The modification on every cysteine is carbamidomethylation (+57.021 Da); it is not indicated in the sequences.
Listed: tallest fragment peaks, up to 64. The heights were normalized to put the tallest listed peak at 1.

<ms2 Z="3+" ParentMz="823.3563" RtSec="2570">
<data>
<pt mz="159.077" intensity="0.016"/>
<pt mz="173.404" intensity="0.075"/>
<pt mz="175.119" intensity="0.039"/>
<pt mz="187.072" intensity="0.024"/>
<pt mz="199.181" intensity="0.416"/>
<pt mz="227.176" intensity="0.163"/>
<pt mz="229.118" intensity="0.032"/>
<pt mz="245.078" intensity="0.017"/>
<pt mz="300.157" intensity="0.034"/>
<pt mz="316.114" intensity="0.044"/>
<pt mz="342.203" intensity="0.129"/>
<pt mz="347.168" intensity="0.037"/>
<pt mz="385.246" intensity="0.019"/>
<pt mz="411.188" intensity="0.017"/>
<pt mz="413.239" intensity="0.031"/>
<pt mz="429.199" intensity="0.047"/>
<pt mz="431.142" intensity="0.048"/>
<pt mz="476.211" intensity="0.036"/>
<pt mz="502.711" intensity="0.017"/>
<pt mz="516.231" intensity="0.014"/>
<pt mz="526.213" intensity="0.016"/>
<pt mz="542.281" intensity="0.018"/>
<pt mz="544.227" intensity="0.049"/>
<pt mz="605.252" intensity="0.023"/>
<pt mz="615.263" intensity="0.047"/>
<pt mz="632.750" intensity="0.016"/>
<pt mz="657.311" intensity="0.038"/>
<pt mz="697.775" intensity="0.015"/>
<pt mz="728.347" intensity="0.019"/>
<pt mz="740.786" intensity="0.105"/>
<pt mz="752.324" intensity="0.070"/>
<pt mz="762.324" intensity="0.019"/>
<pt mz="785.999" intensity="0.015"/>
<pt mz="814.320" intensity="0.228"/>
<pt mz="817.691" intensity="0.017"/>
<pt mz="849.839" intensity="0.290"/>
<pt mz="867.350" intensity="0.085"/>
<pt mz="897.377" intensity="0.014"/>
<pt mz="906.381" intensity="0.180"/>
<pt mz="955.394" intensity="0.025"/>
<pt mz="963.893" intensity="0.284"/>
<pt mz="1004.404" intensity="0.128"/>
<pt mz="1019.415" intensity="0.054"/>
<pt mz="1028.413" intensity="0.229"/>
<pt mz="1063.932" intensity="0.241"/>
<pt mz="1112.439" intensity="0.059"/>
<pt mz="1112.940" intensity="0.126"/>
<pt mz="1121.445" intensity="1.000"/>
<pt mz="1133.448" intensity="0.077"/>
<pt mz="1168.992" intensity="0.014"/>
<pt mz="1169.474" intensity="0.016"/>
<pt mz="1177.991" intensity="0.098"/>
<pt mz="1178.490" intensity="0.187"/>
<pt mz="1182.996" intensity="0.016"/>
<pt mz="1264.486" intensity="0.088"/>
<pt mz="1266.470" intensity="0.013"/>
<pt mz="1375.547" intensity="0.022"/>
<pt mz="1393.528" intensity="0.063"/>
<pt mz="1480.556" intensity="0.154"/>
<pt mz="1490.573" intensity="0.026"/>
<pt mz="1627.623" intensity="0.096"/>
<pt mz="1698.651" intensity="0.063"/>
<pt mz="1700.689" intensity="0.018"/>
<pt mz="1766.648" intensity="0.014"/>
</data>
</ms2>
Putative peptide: LLDAEDLAFSEMEHDFEEGDR (firm, 99%)
Elemental formula: C105H154N26O41S
Error: -0.6 ppm
Matched intensity: 93%
Bonds covered: 19 of 20
Species: Ferrimicrobium acidiphilum
Matched peaks:
1121.445	y19^2
199.181	a2
849.839	y14^2
963.893	y16^2
1063.932	y18^2
1028.413	y17^2
814.320	y13^2
1178.490	y20^2 M+1
906.381	y15^2
227.176	b2
1480.556	y12
342.203	b3
1004.404	y8
1112.940	y19-NH3^2
740.786	y12^2
1177.991	y20^2
1627.623	y13
1264.486	y10
867.350	y7
1133.448	y9
752.324	y6
1393.528	y11
1698.651	y14
1112.439	y19-H2O^2
1019.415	y17-H2O^2
431.142	DAED internal
429.199	LDAE internal
316.114	DAE internal
175.119	y1
657.311	b6
347.168	y3
476.211	y4
300.157	LDA internal
229.118	LD internal
413.239	b4
955.394	y16-NH3^2
187.072	DA internal
605.252	y5
385.246	a4
542.281	b5
817.691	precursor-NH3^3
245.078	ED internal
502.711	y8^2
159.077	DA-CO internal
1169.474	y20-NH3^2
632.750	y10^2
1168.992	y20-H2O^2
897.377	y15-H2O^2

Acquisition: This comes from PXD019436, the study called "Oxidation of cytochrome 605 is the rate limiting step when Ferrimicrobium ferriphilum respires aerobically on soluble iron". The sample was sourced from Ferrimicrobium acidiphilum DSM 19497. Experimental condition: strain: DSM 19497; material: cells. Protease used: trypsin. The measurements used Orbitrap Fusion as the mass spectrometer and HCD for fragmentation.